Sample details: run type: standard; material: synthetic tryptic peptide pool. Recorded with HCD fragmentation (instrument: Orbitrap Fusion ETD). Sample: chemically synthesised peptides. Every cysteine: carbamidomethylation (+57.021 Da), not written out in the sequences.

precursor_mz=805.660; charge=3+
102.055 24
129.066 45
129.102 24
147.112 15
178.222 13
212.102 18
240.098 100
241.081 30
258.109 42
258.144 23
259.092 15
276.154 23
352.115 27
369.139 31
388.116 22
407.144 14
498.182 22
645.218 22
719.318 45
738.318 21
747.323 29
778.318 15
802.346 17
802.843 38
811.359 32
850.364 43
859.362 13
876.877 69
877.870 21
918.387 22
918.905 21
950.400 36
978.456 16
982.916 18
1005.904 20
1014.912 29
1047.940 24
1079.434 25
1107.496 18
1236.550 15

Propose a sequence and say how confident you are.
EQEEM[Oxidation]MQEQEEKMGEQEEK, probability 98%

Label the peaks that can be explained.
ion	m/z
y1+	147.112
y2+	276.154
y6+	719.318
y7+	850.364
y8+	978.456
y9+	1107.496
y10+	1236.550
y12++	747.323
y13++	811.359
y14++	876.877
y15++	950.400
y16++	1014.912
y17++	1079.434
b2+	258.109
b16++	1005.904
y1-H2O+	129.102
y2-H2O+	258.144
y12-H2O++	738.318
y13-H2O++	802.346
y13-NH3++	802.843
y15-CH4SO++	918.387
y16-CH4SO++	982.916
b2-H2O+	240.098
b2-NH3+	241.081
b3-H2O+	369.139
b4-H2O+	498.182
b5-H2O+	645.218
a1+	102.055
int. EE	259.092
int. M[Oxidation]MQ	407.144

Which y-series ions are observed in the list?
y1, y2, y6, y7, y8, y9, y10, y12, y13, y14, y15, y16 and y17.

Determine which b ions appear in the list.
b2 and b16.

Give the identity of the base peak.
The annotation at m/z 240.098 is b2-H2O+, which stands for the first 2 residues (EQ), charge 1+ after loss of water.